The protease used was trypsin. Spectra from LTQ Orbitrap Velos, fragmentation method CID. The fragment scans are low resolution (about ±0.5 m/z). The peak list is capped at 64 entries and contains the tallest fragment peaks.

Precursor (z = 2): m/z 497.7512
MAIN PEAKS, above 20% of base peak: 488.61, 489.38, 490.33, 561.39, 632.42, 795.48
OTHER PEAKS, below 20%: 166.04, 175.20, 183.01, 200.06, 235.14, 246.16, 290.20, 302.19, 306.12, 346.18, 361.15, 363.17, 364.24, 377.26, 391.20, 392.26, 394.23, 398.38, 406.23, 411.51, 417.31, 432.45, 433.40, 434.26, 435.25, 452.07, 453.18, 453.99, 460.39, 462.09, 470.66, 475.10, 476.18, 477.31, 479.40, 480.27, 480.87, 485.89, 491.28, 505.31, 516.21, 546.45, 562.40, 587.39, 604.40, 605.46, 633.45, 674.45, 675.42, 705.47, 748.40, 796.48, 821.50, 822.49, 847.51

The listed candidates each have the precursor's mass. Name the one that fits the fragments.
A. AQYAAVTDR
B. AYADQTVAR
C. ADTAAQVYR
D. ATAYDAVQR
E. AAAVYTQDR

AQYAAVTDR, option A. Ion matches (b and y): 15 for A, 5 for B, 2 for C, 4 for D and 6 for E.

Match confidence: high, 99%
Ion assignments: 795.48 [y7], 632.42 [y6], 561.39 [y5], 490.33 [y4], 488.61 [prec-18^2], 200.06 [b2], 391.20 [y3], 796.48 [y7 isotope], 363.17 [b3], 434.26 [b4], 604.40 [b6], 183.01 [b2-17], 417.31 [b4-17], 633.45 [y6 isotope], 398.38 [y7^2], 505.31 [b5], 290.20 [y2], 562.40 [y5 isotope], 705.47 [b7], 587.39 [b6-17], 491.28 [y4 isotope], 392.26 [y3 isotope], 435.25 [b4 isotope], 605.46 [b6 isotope], 364.24 [b3 isotope]